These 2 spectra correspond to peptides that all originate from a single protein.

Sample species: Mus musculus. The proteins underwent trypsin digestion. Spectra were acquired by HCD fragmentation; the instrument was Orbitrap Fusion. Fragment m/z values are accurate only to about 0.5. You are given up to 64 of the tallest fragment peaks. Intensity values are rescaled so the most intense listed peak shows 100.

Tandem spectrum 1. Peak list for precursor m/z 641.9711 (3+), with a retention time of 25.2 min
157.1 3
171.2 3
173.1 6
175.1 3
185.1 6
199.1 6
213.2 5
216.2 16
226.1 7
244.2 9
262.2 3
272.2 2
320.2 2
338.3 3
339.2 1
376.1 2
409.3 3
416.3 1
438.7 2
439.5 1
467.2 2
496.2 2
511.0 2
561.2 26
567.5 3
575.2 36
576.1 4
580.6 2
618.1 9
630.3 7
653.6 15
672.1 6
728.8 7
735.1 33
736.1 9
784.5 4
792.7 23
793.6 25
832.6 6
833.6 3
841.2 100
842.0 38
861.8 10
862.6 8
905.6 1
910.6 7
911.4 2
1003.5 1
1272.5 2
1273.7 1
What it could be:
  NEPDYATLYYREHPR (confidence 99%)
Assignments:
157.1 3 y1-H2O
171.2 3 ?
173.1 6 ?
175.1 3 y1
185.1 6 ?
199.1 6 ?
213.2 5 ?
216.2 16 a2
226.1 7 b2-H2O
244.2 9 b2
262.2 3 ?
272.2 2 y2
320.2 2 ?
338.3 3 ?
339.2 1 ?
376.1 2 ?
409.3 3 y3
416.3 1 ?
438.7 2 ?
439.5 1 ?
467.2 2 ?
496.2 2 ?
511.0 2 y7++
561.2 26 y13+++
567.5 3 y8++
575.2 36 ?
576.1 4 ?
580.6 2 ?
618.1 9 y9++
630.3 7 ?
653.6 15 y10++
672.1 6 b6-H2O
728.8 7 ?
735.1 33 y11++
736.1 9 ?
784.5 4 ?
792.7 23 y12++
793.6 25 ?
832.6 6 ?
833.6 3 ?
841.2 100 y13++
842.0 38 ?
861.8 10 ?
862.6 8 ?
905.6 1 ?
910.6 7 ?
911.4 2 ?
1003.5 1 ?
1272.5 2 ?
1273.7 1 ?

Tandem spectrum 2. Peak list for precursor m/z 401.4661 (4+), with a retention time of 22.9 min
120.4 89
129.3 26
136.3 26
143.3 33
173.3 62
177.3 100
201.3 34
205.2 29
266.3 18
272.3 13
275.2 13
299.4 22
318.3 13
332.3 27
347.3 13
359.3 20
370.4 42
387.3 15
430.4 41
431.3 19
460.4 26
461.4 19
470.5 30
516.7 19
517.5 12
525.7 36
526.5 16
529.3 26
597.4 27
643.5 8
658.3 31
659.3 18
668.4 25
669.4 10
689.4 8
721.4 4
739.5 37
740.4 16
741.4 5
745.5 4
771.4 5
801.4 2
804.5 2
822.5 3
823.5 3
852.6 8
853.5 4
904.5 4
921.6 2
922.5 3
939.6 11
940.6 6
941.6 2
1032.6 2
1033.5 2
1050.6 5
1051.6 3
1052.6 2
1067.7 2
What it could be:
  GFLSMQSLAAHKGQK (confidence 99%)
Assignments:
120.4 89 imm. F
129.3 26 ?
136.3 26 ?
143.3 33 ?
173.3 62 ?
177.3 100 a2
201.3 34 ?
205.2 29 b2
266.3 18 ?
272.3 13 ?
275.2 13 y2
299.4 22 y5++
318.3 13 b3
332.3 27 y3
347.3 13 ?
359.3 20 ?
370.4 42 y7++
387.3 15 b4-H2O
430.4 41 ?
431.3 19 ?
460.4 26 y4
461.4 19 ?
470.5 30 y9++
516.7 19 ?
517.5 12 ?
525.7 36 ?
526.5 16 ?
529.3 26 ?
597.4 27 y5
643.5 8 y12++
658.3 31 ?
659.3 18 ?
668.4 25 y6
669.4 10 y6 isotope
689.4 8 ?
721.4 4 ?
739.5 37 y7
740.4 16 y7 isotope
741.4 5 ?
745.5 4 ?
771.4 5 ?
801.4 2 ?
804.5 2 ?
822.5 3 ?
823.5 3 ?
852.6 8 y8
853.5 4 y8 isotope
904.5 4 ?
921.6 2 y9-H2O
922.5 3 y9-NH3
939.6 11 y9
940.6 6 y9 isotope
941.6 2 ?
1032.6 2 ?
1033.5 2 ?
1050.6 5 y10-NH3
1051.6 3 y10-NH3 isotope
1052.6 2 ?
1067.7 2 y10

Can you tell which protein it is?
NEDD4-binding protein 3 (N4bp3, Q8C7U1).

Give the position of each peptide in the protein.
NEPDYATLYYREHPR (75-89), GFLSMQSLAAHKGQK (123-137).

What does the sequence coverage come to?
30 of 537 amino acid residues (6%).